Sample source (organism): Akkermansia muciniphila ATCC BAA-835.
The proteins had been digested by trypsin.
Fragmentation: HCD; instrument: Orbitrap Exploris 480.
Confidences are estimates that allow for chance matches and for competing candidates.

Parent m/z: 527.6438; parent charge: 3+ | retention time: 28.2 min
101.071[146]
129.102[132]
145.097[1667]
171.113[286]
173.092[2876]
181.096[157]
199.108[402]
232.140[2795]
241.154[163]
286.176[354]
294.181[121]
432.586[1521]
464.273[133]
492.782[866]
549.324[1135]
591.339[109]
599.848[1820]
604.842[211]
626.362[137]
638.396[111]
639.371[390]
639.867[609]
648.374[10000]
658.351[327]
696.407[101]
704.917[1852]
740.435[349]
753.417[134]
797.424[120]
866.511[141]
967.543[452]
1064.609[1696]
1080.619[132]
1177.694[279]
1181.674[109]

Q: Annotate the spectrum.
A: y2 = 232.140, y6 = 658.351, y8^2+ = 464.273, y9^2+ = 492.782, y10^2+ = 549.324, y11^2+ = 599.848, y12^2+ = 648.374, y12^3+ = 432.586, y13^2+ = 704.917, y14^2+ = 740.435, b2 = 173.092, b3 = 286.176, y7-NH3 = 797.424, y10-NH3 = 1080.619, y11-NH3^2+ = 591.339, y12-H2O^2+ = 639.371, y12-NH3^2+ = 639.867, y13-NH3^2+ = 696.407, a2 = 145.097, IG internal = 171.113, PT-H2O internal = 181.096, PT internal = 199.108, PTIGIR internal = 638.396

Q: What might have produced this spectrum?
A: TALPTIGIRPTIDGR [secure, 99%]